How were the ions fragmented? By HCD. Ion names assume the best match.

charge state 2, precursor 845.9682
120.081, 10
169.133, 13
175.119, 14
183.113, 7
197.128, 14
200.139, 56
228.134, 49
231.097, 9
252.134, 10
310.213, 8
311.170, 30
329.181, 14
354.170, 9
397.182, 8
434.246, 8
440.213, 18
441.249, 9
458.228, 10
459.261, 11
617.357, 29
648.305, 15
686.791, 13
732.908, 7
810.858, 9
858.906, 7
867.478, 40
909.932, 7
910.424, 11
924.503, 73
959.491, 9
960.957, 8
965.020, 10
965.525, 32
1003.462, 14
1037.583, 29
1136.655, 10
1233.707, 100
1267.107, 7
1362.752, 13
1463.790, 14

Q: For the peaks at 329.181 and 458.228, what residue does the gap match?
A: A residue mass of 129.043, that of glutamate (E), matches the observed gap of 129.047.

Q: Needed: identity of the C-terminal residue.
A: R, that is, arginine.

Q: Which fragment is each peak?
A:
| m/z | ion |
|---|---|
| 175.119 | y1 +R |
| 867.478 | y7 |
| 434.246 | y7(2+) |
| 924.503 | y8 +G |
| 1037.583 | y9 +L |
| 1136.655 | y10 +V |
| 1233.707 | y11 +P |
| 617.357 | y11(2+) |
| 1362.752 | y12 +E |
| 1463.790 | y13 +T |
| 228.134 | b2 +NI |
| 329.181 | b3 +T |
| 458.228 | b4 +E |
| 311.170 | b3-H2O |
| 440.213 | b4-H2O |
| 200.139 | a2 |
| 169.133 | internal PV-CO |
| 197.128 | internal PV |
| 231.097 | internal TE |
| 252.134 | internal GPP |
| 310.213 | internal PVL |
| 120.081 | imm. F |

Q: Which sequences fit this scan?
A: NITEPVLGPPFTHLR, probability 0.99

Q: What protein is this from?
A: Polynucleotide 5'-hydroxyl-kinase NOL9 (NOL9, Q5SY16), residues 352 to 366.

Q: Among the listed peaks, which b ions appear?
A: b2, b3 and b4.

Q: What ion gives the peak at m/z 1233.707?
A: The annotation at m/z 1233.707 is y11, which stands for the last 11 residues (PVLGPPFTHLR), charge 1+.